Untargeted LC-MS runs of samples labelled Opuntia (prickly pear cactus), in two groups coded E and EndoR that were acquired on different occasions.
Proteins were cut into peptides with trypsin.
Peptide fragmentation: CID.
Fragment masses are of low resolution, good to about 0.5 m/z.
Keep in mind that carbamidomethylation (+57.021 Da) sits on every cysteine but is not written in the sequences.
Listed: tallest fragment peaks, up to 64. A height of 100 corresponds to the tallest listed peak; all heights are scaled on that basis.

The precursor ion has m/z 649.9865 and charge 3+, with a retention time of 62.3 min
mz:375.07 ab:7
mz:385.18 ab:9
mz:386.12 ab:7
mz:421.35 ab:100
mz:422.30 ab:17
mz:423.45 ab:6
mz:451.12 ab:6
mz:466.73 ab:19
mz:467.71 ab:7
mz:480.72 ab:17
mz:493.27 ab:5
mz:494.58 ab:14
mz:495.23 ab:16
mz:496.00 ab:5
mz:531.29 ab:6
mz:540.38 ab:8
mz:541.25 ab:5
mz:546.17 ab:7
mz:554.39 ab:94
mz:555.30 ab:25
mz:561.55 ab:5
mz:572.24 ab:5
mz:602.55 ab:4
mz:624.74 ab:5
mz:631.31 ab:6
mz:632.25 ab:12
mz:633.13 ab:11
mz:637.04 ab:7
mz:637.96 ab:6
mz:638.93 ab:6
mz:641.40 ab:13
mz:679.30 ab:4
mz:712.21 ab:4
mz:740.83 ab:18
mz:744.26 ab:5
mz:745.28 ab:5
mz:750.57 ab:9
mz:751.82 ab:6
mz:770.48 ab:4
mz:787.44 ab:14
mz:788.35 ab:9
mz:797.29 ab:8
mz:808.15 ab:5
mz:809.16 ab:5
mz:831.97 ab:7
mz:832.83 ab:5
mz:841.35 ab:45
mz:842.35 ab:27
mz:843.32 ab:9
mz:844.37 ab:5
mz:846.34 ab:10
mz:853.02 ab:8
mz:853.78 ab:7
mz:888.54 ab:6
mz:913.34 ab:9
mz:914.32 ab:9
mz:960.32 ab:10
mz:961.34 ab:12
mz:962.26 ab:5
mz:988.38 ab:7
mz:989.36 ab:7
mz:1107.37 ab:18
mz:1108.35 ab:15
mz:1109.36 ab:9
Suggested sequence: DGLHYNPYFPGGAIAMPK
Estimated confidence: 0.99
Elemental formula: C91H130N22O24S | Precursor mass error: +1.4 ppm | Intensity explained: 54% | Order taken from the database: D1-G2, H4-N6, G12-I14, P17-K18
Explained peaks: [(375.07, "y3"), (744.26, "y8"), (841.35, "y9"), (421.35, "y9++"), (988.38, "y10"), (495.23, "y10++"), (624.74, "y12++"), (831.97, "y15++"), (888.54, "y16++"), (797.29, "b7"), (960.32, "b8"), (480.72, "b8++"), (1107.37, "b9"), (554.39, "b9++"), (631.31, "b11++"), (751.82, "b14++"), (787.44, "b15++"), (853.02, "b16++"), (842.35, "y9 iso1"), (1108.35, "b9 iso1")]